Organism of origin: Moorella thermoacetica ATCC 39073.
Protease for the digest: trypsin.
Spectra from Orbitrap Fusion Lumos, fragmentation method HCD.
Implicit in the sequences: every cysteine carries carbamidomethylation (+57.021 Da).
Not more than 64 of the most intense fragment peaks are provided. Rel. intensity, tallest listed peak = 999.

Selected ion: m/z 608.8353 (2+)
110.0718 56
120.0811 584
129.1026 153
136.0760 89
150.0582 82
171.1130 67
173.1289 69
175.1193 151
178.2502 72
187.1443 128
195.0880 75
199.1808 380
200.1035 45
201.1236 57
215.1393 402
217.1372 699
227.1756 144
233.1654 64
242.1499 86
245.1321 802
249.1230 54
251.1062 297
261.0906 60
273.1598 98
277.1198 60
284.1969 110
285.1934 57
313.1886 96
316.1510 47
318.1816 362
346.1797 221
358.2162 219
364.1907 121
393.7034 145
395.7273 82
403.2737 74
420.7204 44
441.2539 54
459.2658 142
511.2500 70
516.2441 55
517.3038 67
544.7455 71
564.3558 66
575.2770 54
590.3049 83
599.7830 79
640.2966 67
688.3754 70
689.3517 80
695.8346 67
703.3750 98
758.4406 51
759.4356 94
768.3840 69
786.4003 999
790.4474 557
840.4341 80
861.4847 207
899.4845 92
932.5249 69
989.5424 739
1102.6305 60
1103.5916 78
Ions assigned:
* 517.3038 = y(4)
* 689.3517 = y(6)
* 786.4003 = y(7)
* 393.7034 = y(7)^2
* 899.4845 = y(8)
* 171.1130 = b(2)
* 318.1816 = b(3)
* 129.1026 = y(1)-H2O
* 768.3840 = y(7)-H2O
* 511.2500 = internal-PGDLQ
* 640.2966 = internal-PGDLQE
* 120.0811 = immonium F
Top candidate: LGFLPGDLQEK
Estimated probability: 99%
Modifications: none | Theoretical neutral mass: 1215.6499 Da | Explained intensity: 26% | Order not shown by the fragments: L1-G2, G6-D7, L8-K11
Likely interfering peptide: LLGAAPELYIR, 2+, precursor 608.36. Ions: y(1) 175.1193, b(2) 227.1756, b(3) 284.1969, y(6) 790.4474, y(7) 861.4847, y(8) 932.5249, y(9) 989.5424, y(10) 1102.6305